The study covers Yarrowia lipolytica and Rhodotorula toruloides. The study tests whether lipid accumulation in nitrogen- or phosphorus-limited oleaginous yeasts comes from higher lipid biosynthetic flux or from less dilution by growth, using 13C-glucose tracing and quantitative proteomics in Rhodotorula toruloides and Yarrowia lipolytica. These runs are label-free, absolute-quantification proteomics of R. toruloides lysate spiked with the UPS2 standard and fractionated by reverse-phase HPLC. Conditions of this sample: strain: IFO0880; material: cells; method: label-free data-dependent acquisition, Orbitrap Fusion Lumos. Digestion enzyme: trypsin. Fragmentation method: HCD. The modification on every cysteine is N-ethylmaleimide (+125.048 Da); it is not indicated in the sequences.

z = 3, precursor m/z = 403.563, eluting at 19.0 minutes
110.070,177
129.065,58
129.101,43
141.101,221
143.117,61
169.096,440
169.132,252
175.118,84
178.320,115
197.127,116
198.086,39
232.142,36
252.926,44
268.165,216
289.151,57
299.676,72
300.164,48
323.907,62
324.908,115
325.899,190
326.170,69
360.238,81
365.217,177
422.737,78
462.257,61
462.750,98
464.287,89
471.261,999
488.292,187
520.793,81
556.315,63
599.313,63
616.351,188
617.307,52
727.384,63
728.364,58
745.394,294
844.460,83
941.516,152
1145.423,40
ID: PAVPVEQQGRK
Assignment confidence: 99%
Chemical formula: C52H89N17O16
Theoretical neutral mass: 1207.6673 Da
Explained intensity: 77%
Backbone bonds with an ion: 8 of 10
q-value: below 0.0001
From protein: RHTO0S02e12024g1_1 (RHTO0S_02e12024g, A0A061AI16)
Residues: 89-99
Species: Rhodotorula toruloides
Order not shown by the fragments: G9-K11
Peak assignments: 360.24 y3 | 488.29 y4 | 616.35 y5 | 745.39 y6 | 844.46 y7 | 422.74 y7^2+ | 941.52 y8 | 471.26 y8^2+ | 520.79 y9^2+ | 556.32 y10^2+ | 169.10 b2 | 268.17 b3 | 365.22 b4 | 464.29 b5 | 129.10 y1-H2O | 300.16 y5-NH3^2+ | 727.38 y6-H2O | 728.36 y6-NH3 | 462.26 y8-H2O^2+ | 462.75 y8-NH3^2+ | 141.10 a2 | 169.13 int. VP-CO | 197.13 int. VP | 326.17 int. PVE